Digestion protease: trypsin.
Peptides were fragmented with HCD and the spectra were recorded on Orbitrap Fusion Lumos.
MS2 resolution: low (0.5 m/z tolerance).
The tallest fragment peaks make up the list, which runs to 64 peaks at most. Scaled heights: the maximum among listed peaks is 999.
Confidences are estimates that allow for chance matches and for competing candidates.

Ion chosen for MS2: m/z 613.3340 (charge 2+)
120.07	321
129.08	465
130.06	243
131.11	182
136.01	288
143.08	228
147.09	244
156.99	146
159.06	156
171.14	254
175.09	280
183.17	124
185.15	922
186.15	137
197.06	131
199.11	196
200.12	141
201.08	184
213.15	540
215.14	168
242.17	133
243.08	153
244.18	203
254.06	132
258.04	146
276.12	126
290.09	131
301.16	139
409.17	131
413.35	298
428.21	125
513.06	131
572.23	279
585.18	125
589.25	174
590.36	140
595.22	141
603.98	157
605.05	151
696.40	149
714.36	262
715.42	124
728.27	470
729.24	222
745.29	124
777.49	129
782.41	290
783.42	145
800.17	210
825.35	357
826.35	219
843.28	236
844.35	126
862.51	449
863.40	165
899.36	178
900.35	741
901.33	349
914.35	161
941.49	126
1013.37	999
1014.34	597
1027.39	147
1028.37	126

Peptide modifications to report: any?
No modification to report.

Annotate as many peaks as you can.
175.09,y1
409.17,y3
572.23,y4
728.27,y6
843.28,y7
900.35,y8
1013.37,y9
213.15,b2
185.15,a2
136.01,imm. Y
729.24,y6 isotope
844.35,y7 isotope
901.33,y8 isotope
1014.34,y9 isotope

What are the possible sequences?
LVLGDGVYYAR (near certain, 99%)

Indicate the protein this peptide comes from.
Cytosol aminopeptidase domain-containing protein (A0A913WUM5), residues 339 to 349.

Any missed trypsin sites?
Count: 0.